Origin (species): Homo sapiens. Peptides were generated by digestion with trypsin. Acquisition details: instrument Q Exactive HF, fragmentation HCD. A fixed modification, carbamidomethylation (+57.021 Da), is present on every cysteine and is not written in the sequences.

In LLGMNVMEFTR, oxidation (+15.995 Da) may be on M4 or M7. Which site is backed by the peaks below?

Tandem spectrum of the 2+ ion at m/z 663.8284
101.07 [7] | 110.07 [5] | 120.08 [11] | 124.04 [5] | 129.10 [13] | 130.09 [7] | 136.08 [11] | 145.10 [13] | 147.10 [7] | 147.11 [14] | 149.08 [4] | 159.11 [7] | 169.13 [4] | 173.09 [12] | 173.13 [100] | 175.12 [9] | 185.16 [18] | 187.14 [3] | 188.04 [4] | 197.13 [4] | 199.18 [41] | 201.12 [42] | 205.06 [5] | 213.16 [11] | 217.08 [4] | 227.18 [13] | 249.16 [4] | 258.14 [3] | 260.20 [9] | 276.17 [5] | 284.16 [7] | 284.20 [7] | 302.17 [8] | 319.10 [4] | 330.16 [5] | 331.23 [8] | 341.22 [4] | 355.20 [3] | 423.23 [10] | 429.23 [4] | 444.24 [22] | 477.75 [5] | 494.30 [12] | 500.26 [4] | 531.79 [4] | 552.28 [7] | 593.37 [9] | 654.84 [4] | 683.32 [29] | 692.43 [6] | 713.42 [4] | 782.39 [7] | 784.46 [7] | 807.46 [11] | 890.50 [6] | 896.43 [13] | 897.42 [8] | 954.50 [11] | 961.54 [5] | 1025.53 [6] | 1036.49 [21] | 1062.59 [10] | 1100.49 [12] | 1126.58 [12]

M4 bears the modification, and the peptide is LLGM[+15.9949]NVMEFTR. Placement on M4 fits y5 at 683.32, y6 at 782.39 and y7 at 896.43; placement on M7 does not.

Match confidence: confident
Fragment ions: 120.08 is imm(F), 175.12 is y1, 199.18 is a2, 227.18 is b2, 276.17 is y2, 284.20 is b3, 319.10 is GM[+15.9949]N internal, 423.23 is y3, 552.28 is y4, 683.32 is y5, 782.39 is y6, 896.43 is y7, 1036.49 is y9-64, 1100.49 is y9